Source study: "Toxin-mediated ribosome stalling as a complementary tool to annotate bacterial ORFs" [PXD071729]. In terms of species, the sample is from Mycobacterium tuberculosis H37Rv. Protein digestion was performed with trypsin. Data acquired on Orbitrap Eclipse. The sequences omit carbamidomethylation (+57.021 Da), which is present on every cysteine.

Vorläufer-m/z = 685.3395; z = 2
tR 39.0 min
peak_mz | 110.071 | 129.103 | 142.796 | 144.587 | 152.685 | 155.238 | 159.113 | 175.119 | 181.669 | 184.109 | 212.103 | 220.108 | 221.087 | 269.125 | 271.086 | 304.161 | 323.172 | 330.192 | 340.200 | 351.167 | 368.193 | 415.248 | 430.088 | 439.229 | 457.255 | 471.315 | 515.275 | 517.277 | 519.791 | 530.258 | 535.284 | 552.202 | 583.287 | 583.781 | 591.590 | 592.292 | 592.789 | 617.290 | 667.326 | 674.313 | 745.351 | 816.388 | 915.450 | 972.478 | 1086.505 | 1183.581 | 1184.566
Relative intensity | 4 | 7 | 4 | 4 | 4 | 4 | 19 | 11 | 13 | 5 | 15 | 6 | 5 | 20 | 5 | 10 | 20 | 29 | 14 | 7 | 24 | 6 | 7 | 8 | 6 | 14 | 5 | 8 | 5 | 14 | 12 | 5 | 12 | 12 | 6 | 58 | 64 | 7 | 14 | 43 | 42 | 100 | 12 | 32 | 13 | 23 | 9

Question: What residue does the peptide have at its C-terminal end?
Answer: Arginine, written R.

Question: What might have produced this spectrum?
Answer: SVPNGVAAGSPEER (0.99)

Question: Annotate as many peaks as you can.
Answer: y1 at 175.119, y2 at 304.161, y4 at 530.258, y5 at 617.290, y6 at 674.313, y7 at 745.351, y8 at 816.388, y9 at 915.450, y10 at 972.478, y12 at 1183.581, y12++ at 592.292, y12-H2O++ at 583.287, y12-NH3++ at 583.781, a2 at 159.113, internal-PN-CO at 184.109, internal-PN at 212.103, internal-PNG at 269.125, internal-VPNG at 368.193, internal-PNGVA at 439.229, y12++ isotope at 592.789

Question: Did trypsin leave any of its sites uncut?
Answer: No.

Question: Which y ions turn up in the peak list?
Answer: y1, y2, y4, y5, y6, y7, y8, y9, y10 and y12.

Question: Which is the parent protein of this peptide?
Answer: Phenolphthiocerol/phthiocerol polyketide synthase subunit E (ppsE, P9WQE1), residues 1098 to 1111.

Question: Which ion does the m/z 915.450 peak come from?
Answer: The annotation at m/z 915.450 is y9, which stands for the last 9 residues (VAAGSPEER), charge 1+.